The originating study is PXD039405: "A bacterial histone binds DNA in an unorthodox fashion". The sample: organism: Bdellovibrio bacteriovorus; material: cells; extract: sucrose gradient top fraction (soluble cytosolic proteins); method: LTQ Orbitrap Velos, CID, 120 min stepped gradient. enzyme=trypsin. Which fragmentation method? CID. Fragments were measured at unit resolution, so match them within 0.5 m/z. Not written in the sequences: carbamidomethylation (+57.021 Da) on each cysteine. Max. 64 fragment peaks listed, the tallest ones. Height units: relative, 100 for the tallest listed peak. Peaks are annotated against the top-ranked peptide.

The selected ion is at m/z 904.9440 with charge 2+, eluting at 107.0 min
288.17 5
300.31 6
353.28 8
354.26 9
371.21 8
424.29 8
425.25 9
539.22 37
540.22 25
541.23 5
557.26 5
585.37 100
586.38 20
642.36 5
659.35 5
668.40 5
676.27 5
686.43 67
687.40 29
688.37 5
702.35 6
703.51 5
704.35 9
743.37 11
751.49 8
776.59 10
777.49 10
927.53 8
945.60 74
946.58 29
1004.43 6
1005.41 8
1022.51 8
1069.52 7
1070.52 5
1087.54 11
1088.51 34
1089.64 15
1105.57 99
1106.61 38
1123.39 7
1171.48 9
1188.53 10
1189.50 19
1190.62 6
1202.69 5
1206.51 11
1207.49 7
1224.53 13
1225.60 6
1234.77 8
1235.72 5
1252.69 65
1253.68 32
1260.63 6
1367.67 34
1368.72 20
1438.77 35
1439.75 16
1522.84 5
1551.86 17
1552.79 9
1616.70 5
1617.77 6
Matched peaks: 288.17 y2 +IR, 585.37 y5 +PTV, 686.43 y6 +T, 945.60 y9 +GTT, 1105.57 y10 +C, 1252.69 y11 +F, 1367.67 y12 +D, 1438.77 y13 +A, 1551.86 y14 +I, 776.59 y14(2+), 371.21 b3 +QEI, 557.26 b5 +AD, 704.35 b6 +F, 1022.51 b9 +CGT, 1123.39 b10 +T, 1224.53 b11 +T, 668.40 y6-H2O, 927.53 y9-H2O, 1087.54 y10-H2O, 1088.51 y10-NH3, 1234.77 y11-H2O, 353.28 b3-H2O, 354.26 b3-NH3, 424.29 b4-H2O, 425.25 b4-NH3, 539.22 b5-H2O, 1004.43 b9-H2O, 1005.41 b9-NH3, 1206.51 b11-H2O, 1616.70 b15-H2O, 1617.77 b15-NH3, 676.27 a6, 586.38 y5 iso1, 946.58 y9 iso1, 1089.64 y10-NH3 iso1, 1106.61 y10 iso1, 1225.60 b11 iso1, 1253.68 y11 iso1, 1368.72 y12 iso1, 1439.75 y13 iso1, 1552.79 y14 iso1
Sequence: QEIADFCGTTTPTVIR
How sure: confident
Mods: only the fixed ones | Precursor error: -2.2 ppm | Matched intensity: 82% | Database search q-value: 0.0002 | From protein: Crp/Fnr family transcriptional regulator (B9G79_12310, A0A1Z3N9Y9) | Protein positions: 153-168 | Protein's organism: Bdellovibrio bacteriovorus | Precursor neutral mass: 1807.873 Da